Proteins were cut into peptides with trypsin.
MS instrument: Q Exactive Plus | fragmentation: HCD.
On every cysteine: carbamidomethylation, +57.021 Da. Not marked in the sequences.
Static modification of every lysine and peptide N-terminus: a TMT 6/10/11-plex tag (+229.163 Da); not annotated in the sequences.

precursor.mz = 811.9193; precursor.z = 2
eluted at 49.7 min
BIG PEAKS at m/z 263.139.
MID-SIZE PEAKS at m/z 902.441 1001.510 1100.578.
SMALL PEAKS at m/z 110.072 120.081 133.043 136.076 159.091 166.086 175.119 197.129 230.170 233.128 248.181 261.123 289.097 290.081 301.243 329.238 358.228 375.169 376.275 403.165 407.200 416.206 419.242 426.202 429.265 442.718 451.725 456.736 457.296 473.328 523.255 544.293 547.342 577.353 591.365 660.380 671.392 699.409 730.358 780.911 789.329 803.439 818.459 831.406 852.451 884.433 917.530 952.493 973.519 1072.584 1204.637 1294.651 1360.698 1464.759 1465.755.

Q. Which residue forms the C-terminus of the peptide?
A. The residue is phenylalanine (F).

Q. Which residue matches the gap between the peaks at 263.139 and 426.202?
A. Between the peaks lies a gap of 163.063, matching tyrosine (Y), for which the residue mass is 163.063.

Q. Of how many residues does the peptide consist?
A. 13 residues long.

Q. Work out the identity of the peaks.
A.
mz,ion
166.086,y1
263.139,y2
426.202,y3
523.255,y4
358.228,b1
429.265,b2
544.293,b3
730.358,b5
831.406,b6
902.441,b7
1001.510,b8
1100.578,b9
1360.698,b11
884.433,b7-18
973.519,a8
1072.584,a9
197.129,internal VP
233.128,internal PY-28
261.123,internal PY
120.081,F immonium
136.076,Y immonium
230.170,whole tag

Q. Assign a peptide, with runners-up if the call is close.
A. QADGETAVVPYPF
Probability: 99%

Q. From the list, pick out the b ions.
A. b1, b2, b3, b5, b6, b7, b8, b9 and b11.

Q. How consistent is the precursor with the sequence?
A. The theoretical m/z is 811.9168, which gives an error of +3.1 ppm.

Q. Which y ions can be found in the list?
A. y1, y2, y3 and y4.

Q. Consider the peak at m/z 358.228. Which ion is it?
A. m/z 358.228 is due to b1, that is, the first residue (Q), charge 1+.